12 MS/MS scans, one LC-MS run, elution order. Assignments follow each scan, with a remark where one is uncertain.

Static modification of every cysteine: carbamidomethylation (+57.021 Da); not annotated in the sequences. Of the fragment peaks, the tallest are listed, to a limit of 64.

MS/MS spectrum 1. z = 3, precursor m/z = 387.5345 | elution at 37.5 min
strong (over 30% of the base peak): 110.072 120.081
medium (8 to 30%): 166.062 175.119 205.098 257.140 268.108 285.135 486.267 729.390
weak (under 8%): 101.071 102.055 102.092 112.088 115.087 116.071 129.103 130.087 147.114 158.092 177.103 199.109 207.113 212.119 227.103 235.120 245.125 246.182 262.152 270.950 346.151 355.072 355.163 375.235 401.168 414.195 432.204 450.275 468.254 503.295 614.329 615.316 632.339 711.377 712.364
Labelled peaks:
imm F 120.081
imm H 110.072
y6 729.390
int(FH) 285.135
int(FH-CO) 257.140
y4-NH3 486.267
y1 175.119
y2 262.152
y4 503.295
b3 432.204
y3 375.235
int(PEQ) 355.163
y6-NH3 712.364
y5 632.339
y1-NH3 158.092
int(HP) 235.120
int(PE-CO) 199.109
int(PE) 227.103
imm E 102.055
y2-NH3 245.125
imm Q 101.071
imm R-NH3 112.088
y5-H2O 614.329
b3-H2O 414.195
y6-H2O 711.377
y5-NH3 615.316
Interpretation: FFHPEQLSR, probability 95%
Explained intensity: 81% | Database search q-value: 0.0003 | Residues the ladder does not order: F1-H3

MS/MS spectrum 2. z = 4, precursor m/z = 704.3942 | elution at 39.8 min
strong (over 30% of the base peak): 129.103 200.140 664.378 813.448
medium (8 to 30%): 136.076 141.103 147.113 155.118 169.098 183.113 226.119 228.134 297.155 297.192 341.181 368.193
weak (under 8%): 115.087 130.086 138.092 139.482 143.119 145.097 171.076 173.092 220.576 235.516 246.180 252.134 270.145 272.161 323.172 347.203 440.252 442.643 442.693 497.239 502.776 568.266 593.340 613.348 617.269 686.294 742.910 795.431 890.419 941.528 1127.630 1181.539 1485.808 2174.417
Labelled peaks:
a2 200.140
y1-H2O 129.103
y9 813.448
int(PQA) 297.155
b2 228.134
int(PQAA) 368.193
a3 297.192
y1 147.113
int(APAT) 341.181
int(PAT) 270.145
int(PAKPQA) 593.340
y1-NH3 130.086
int(PAT-H2O) 252.134
int(PAAGAE) 497.239
y10 941.528
int(PATAV) 440.252
b17^2+ 795.431
y16^2+ 742.910
y13^2+ 613.348
y2 246.180
int(TAV) 272.161
Interpretation: NLPAKPQAAPATAVSTAVNAKPAAGAEAVK, probability 60%

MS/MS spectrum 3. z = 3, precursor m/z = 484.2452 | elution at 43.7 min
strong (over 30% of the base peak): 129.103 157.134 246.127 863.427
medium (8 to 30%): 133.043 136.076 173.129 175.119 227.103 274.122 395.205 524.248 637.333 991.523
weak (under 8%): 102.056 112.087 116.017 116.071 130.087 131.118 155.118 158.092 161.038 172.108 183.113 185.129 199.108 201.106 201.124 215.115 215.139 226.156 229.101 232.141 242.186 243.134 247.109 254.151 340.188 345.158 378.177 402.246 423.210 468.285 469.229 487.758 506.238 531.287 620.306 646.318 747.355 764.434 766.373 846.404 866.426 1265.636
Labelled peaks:
y1 175.119
imm Y 136.076
y1-NH3 158.092
imm E 102.056
y5 646.318
y4 531.287
imm R-NH3 112.087
y6 747.355
y3 402.246
Interpretation: APYTSALTDENIR, probability 90%
Explained intensity: 8% | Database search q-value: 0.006 | Residues the ladder does not order: A1-L7, N11-I12

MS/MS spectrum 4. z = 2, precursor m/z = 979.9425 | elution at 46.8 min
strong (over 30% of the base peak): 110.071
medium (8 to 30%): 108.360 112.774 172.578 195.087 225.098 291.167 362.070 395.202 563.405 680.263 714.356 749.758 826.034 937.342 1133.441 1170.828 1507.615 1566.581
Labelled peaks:
imm H 110.071
y6 680.263
y3 291.167
b7 714.356
b4 395.202
Interpretation: ISHGFTAIAMSYDNCSGK, probability 60%

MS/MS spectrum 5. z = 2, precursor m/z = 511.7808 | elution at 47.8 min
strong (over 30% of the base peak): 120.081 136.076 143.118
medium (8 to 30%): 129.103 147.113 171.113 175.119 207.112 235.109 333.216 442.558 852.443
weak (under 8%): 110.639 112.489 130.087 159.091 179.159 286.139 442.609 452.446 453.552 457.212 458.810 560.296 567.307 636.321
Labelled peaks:
a2 143.118
imm F 120.081
b2 171.113
y8 852.443
int(SF) 235.109
y3 333.216
y1 147.113
int(SF-CO) 207.112
y1-H2O 129.103
y5 567.307
y1-NH3 130.087
b3 286.139
Interpretation: AVDGISFSVK, probability 99%
Explained intensity: 68% | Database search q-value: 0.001 | Residues the ladder does not order: A1-V2, G4-I5, S6-F7, S8-V9

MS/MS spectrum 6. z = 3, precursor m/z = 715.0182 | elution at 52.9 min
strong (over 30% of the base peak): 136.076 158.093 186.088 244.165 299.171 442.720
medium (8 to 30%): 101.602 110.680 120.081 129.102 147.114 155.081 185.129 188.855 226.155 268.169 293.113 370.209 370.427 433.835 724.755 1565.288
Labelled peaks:
imm Y 136.076
y2 244.165
b3 299.171
b2 186.088
a2 158.093
int(PG) 155.081
int(YE) 293.113
y1-H2O 129.102
y2-H2O 226.155
b4 370.209
int(AI) 185.129
y1 147.114
Interpretation: NAIASSQPGIGYYEYEGVPK, probability 90%
Explained intensity: 77% | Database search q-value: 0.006 | Residues the ladder does not order: N1-A2, S5-V18

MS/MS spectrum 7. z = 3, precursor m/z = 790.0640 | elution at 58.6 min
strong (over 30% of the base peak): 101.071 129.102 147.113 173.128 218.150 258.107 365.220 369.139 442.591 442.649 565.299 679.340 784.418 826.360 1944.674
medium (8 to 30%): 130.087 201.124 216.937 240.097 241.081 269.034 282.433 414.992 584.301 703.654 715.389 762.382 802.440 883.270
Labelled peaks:
imm Q 101.071
y2 218.150
y1 147.113
y1-H2O 129.102
b8-H2O 784.418
int(QE) 258.107
y6 679.340
y5 565.299
y7 826.360
y3 365.220
b8 802.440
y7-CH4SO 762.382
int(QE-H2O) 240.097
b7 715.389
y2-NH3 201.124
y1-NH3 130.087
b6-H2O 584.301
Interpretation: DKGSTILSLQEQEIM(ox)NAEFAK, probability 90%
Explained intensity: 65% | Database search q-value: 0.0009 | Residues the ladder does not order: D1-L7, L9-I14, A17-E18

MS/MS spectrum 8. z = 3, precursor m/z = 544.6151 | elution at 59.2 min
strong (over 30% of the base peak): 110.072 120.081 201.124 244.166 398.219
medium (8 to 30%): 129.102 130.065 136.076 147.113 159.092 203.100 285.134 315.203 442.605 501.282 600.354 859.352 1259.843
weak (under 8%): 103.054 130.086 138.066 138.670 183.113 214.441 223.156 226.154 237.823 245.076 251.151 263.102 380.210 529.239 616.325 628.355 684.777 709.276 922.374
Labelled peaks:
imm F 120.081
y2 244.166
imm H 110.072
b3 398.219
imm W 159.092
y4 501.282
y1 147.113
y1-H2O 129.102
int(HF) 285.134
y3 315.203
y5 600.354
int(DE) 245.076
b5 616.325
int(LH-CO) 223.156
y2-H2O 226.154
int(LH) 251.151
b3-H2O 380.210
y1-NH3 130.086
Interpretation: FLHFAATDEVWAPK, probability 99%
Explained intensity: 68% | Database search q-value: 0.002 | Residues the ladder does not order: F1-H3, F4-A5, A6-E9

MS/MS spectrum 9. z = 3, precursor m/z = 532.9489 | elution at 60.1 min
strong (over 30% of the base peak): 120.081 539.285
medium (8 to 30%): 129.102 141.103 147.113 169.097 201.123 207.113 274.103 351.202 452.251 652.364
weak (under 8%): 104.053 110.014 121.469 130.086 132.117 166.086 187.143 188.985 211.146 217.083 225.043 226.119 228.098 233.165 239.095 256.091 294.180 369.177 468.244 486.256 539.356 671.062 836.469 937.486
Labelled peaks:
imm F 120.081
y5 539.285
int(PA) 169.097
y6 652.364
a2 129.102
y1 147.113
y3 351.202
int(GDT) 274.103
int(PA-CO) 141.103
y4 452.251
int(IS) 201.123
int(GDT-H2O) 256.091
y1-NH3 130.086
int(PAG) 226.119
b5 486.256
y2 294.180
int(DT) 217.083
b5-H2O 468.244
Interpretation: VGDTLPAGSFISTGFK, probability 90%
Explained intensity: 77% | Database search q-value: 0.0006 | Residues the ladder does not order: V1-L5, P6-F10

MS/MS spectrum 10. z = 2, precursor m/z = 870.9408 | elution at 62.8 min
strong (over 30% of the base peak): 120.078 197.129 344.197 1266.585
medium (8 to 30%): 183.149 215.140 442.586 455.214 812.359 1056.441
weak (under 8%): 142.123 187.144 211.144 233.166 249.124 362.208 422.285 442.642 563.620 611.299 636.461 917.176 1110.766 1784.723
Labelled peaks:
imm F 120.078
b3-H2O 344.197
y11 1266.585
b2-H2O 197.129
y9 1056.441
int(LP-CO) 183.149
b2 215.140
int(PIED) 455.214
int(TF) 249.124
a2 187.144
int(LP) 211.144
y5 611.299
b3 362.208
Interpretation: ITFLPIEDSNTSFEK, probability 90%
Explained intensity: 85% | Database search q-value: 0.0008 | Residues the ladder does not order: I1-T2, P5-I6, E7-N10, T11-K15

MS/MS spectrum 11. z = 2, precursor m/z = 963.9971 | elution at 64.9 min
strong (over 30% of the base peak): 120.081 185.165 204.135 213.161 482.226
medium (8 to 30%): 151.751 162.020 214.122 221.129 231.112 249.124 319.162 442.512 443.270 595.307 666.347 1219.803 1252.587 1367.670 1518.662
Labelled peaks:
b2 213.161
a2 185.165
imm F 120.081
y4 482.226
y2 204.135
y3 319.162
y5 595.307
int(FT-H2O) 231.112
y6 666.347
b4-H2O 443.270
int(FT) 249.124
int(FT-CO) 221.129
Interpretation: VIFTVDGNGGSLTALYDGK, probability 90%
Explained intensity: 79% | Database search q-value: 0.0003 | Residues the ladder does not order: V1-I2, F3-T13, G18-K19

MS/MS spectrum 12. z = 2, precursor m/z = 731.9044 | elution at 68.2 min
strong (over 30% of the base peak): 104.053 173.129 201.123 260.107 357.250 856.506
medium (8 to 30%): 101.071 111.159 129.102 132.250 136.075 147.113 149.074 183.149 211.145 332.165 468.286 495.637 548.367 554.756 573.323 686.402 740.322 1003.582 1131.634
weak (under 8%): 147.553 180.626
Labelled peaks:
a2 173.129
y3 357.250
imm M 104.053
b2 201.123
y8 856.506
int(MQ) 260.107
y9 1003.582
y6 686.402
y1 147.113
int(PI-CO) 183.149
y10 1131.634
b3 332.165
y5 573.323
y4-H2O 468.286
int(PI) 211.145
y1-H2O 129.102
imm Q 101.071
Interpretation: SLMQFGLLSEPIK, probability 99%
Explained intensity: 85% | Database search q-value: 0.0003 | Residues the ladder does not order: S1-L2, G6-L7, S9-E10, P11-I12

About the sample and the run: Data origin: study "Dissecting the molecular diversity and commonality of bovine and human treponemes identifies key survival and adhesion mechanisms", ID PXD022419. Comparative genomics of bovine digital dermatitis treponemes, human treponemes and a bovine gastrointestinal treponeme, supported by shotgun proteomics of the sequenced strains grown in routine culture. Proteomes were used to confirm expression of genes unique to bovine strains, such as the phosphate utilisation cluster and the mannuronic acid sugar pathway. Conditions of this sample: material: cell pellet. Cleavage enzyme: trypsin. Mass spectrometer: Q Exactive.